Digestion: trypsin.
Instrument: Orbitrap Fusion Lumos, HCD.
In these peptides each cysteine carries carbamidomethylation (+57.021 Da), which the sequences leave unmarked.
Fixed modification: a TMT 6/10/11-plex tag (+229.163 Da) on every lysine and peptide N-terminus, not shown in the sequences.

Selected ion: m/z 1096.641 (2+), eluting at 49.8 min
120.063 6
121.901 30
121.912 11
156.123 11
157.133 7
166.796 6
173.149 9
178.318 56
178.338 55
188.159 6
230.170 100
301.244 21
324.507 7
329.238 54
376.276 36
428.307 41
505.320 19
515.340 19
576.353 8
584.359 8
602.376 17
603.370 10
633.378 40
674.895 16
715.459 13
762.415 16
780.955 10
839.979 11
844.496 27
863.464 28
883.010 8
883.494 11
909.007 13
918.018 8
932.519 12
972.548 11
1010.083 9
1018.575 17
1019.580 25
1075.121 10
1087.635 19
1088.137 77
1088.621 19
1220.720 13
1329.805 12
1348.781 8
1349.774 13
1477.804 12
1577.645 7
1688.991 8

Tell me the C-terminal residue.
Lysine, K.

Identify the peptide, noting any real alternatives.
VVSSIEQKTEGAEK (99%)

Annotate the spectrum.
230.170 -> tag ion | 1088.137 -> precursor-NH3 2+ | 329.238 -> b1 | 428.307 -> b2 | 633.378 -> y4 | 376.276 -> y1 | 863.464 -> y6 | 844.496 -> b6 | 301.244 -> a1 | 515.340 -> b3 | 505.320 -> y2 | 1087.635 -> precursor-H2O 2+ | 602.376 -> b4 | 674.895 -> y8 2+ | 762.415 -> y5 | 715.459 -> b5 | 1220.720 -> y7 | 1349.774 -> y8 iso1 | 909.007 -> b13 2+ | 932.519 -> y13 2+ | 1477.804 -> y9 | 1329.805 -> b8 | 972.548 -> b7 | 1348.781 -> y8 | 576.353 -> y3 | 584.359 -> b4-H2O

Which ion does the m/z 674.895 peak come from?
The peak at m/z 674.895 is assigned to y8 2+, which represents the last 8 residues (QKTEGAEK), charge 2+.

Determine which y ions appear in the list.
y1, y2, y3, y4, y5, y6, y7, y8, y9 and y13.

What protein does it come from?
14-3-3 protein zeta/delta (YWHAZ, P63104), residues 61 to 74.